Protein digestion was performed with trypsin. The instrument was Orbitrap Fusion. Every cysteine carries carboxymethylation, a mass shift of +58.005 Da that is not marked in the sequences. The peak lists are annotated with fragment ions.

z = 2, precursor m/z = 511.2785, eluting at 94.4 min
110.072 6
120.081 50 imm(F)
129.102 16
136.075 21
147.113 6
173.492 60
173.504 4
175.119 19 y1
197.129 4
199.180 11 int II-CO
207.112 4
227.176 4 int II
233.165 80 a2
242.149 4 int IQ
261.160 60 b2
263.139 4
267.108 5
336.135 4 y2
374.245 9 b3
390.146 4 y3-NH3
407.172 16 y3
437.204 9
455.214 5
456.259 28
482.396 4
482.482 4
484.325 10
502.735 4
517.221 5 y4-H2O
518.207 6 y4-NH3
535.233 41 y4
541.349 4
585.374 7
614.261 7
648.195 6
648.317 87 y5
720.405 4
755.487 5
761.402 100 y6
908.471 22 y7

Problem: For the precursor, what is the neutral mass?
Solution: Mass (neutral) 1020.542 Da, computed as (m/z − 1.00728) × 2.

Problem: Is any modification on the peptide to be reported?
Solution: No, there is none to report.

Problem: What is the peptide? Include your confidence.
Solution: LFIIQACR (confidence 90%); alternatively IFIIQACR (confidence 10%)